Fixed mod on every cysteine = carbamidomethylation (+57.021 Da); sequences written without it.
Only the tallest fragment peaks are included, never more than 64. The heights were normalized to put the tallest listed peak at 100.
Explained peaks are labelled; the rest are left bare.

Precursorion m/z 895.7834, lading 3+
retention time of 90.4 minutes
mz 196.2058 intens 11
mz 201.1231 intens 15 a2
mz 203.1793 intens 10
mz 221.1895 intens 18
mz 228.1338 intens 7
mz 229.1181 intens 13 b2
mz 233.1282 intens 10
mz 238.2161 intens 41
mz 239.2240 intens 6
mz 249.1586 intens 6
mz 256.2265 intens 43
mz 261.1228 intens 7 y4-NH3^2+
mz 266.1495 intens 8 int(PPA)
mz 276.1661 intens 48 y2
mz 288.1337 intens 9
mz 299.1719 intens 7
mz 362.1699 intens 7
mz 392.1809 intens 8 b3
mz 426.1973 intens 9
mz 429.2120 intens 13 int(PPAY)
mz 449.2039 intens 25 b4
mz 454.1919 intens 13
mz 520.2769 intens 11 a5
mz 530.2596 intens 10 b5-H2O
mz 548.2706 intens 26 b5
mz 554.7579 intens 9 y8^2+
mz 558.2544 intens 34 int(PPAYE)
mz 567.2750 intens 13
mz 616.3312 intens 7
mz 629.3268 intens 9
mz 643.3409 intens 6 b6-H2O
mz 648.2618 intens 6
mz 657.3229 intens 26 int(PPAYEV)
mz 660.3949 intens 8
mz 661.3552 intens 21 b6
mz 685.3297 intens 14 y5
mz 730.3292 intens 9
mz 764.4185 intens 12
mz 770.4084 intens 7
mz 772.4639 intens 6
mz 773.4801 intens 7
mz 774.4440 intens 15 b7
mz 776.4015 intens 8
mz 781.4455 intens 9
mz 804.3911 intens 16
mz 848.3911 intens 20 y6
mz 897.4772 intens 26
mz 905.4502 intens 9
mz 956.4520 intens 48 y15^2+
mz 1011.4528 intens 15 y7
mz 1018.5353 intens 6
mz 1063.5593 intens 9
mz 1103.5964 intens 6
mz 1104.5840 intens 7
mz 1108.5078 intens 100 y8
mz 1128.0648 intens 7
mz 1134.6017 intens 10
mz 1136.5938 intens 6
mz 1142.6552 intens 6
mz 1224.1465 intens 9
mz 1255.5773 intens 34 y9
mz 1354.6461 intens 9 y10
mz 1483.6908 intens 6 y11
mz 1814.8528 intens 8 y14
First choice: DLYGVILPPAYEVFPYYFFDTR
Certainty: almost certain, 99%
Error: +3.0 ppm
Backbone bonds with an ion: 15 of 21
Protein match: Uncharacterized protein (A0A7M7G0T6)
Residues: 155-176
Protein's organism: Nasonia vitripennis
Observed mass: 2684.328 Da

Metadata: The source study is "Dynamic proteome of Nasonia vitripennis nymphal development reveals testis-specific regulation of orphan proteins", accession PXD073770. Derived from Nasonia vitripennis. Digestion: trypsin. Measurements were performed with Q Exactive HF as the instrument.